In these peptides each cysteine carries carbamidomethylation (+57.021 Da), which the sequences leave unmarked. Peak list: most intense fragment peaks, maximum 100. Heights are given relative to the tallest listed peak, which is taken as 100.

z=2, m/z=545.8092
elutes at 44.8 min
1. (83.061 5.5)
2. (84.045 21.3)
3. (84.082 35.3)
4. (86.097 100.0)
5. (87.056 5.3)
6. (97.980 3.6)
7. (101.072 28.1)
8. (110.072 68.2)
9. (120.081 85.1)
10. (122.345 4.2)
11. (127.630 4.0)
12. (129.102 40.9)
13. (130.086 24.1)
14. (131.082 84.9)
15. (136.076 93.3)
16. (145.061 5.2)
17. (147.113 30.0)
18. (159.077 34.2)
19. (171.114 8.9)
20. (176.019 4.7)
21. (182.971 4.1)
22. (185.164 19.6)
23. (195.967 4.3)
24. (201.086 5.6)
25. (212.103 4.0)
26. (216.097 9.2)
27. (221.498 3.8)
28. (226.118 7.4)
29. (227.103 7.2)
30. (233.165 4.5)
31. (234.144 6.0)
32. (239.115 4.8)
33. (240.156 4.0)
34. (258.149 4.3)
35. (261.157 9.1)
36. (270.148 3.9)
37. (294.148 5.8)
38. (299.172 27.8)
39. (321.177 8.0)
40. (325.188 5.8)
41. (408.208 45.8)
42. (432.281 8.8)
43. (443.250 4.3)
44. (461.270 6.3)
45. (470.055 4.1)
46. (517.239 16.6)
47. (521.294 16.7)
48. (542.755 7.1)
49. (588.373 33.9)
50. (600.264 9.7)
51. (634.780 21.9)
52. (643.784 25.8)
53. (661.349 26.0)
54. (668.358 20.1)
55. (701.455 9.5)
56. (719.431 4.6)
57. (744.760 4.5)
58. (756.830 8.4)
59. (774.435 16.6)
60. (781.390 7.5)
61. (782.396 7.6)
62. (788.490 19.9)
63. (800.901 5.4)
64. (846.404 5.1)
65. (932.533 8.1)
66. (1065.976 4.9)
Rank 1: SAGSSLGVSVVK (0.99)
Formula: C46H83N13O17
Error: +0.8 ppm
Explained intensity: 37%
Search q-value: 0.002
Source protein: D-alanine--D-alanine ligase (ddl, A0AB74KNQ7)
Position in protein: 174-185
Protein's organism: Helicobacter pylori
Cleavage: one end was not made by the enzyme
Order not fixed by the main ion series: S1-A2, G7-V8, S9-V11
Annotation: L/I immonium at 86.097 | a2 at 131.082 | y1-H2O at 129.102 | K-NH3 immonium at 84.082 | b2 at 159.077 | y6 at 588.373 | y1 at 147.113 | y1-NH3 at 130.086 | y8 at 788.490 | y7 at 701.455 | b3 at 216.097 | y4 at 432.281 | y10 at 932.533

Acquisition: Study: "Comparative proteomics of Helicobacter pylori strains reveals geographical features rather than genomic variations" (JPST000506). Digestion of the proteins employed trypsin.